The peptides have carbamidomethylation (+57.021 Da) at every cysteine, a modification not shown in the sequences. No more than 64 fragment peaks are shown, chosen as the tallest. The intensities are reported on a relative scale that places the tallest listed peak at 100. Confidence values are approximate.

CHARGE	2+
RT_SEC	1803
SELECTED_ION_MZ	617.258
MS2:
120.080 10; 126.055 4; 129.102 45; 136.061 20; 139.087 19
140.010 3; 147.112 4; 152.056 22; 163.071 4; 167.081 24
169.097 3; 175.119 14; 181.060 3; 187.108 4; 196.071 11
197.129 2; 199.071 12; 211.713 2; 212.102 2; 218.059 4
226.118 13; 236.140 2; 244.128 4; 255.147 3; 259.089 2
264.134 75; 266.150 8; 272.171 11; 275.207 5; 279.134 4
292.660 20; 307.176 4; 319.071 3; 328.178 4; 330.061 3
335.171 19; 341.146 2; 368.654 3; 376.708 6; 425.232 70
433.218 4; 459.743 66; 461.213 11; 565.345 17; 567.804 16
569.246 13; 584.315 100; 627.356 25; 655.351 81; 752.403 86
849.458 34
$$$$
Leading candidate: GCS[Phospho]PPAPAGSPR
ID confidence: very high, 99%
Next best: none
Modifications: phosphorylation on S3 | Share of listed intensity explained: 57% | Measured neutral mass: 1232.501 Da
Explained peaks: [(175.119, "y1"), (272.171, "y2"), (584.315, "y6"), (292.660, "y6^2"), (655.351, "y7"), (328.178, "y7^2"), (752.403, "y8"), (376.708, "y8^2"), (849.458, "y9"), (425.232, "y9^2"), (218.059, "b2"), (255.147, "y2-NH3"), (459.743, "y10-H3PO4^2"), (169.097, "internal PA"), (226.118, "internal PAG"), (266.150, "internal PPA")]

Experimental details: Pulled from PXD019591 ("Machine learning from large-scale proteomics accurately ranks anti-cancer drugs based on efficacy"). The sample analysed here came from Homo sapiens. Enzymatic digestion was performed using trypsin. Run on Q Exactive Plus.